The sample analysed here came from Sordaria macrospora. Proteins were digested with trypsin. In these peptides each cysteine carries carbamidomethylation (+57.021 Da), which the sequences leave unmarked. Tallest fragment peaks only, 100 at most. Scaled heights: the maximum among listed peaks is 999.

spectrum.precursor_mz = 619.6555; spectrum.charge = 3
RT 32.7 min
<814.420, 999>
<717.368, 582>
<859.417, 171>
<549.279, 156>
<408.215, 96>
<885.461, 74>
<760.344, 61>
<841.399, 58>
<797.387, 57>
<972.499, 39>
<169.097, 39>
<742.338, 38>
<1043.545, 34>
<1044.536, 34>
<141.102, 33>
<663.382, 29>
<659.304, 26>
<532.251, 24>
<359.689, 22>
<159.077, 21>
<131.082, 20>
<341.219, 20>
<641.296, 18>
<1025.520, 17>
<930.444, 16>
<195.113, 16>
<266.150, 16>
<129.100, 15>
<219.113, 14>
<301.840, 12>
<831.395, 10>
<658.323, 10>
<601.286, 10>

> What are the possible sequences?
SAENKETVLAPPAPNYR
Probability: 0.99

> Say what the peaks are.
549.279: y4; 717.368: y6; 814.420: y7; 885.461: y8; 159.077: b2; 659.304: b6; 760.344: b7; 859.417: b8; 972.499: b9; 1043.545: b10; 532.251: y4-NH3; 797.387: y7-NH3; 641.296: b6-H2O; 742.338: b7-H2O; 841.399: b8-H2O; 1025.520: b10-H2O; 131.082: a2; 141.102: internal-AP-CO; 169.097: internal-AP; 195.113: internal-PP; 266.150: internal-APP

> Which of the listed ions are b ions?
b2, b6, b7, b8, b9 and b10.

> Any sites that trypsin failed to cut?
Missed sites: 1, after K5.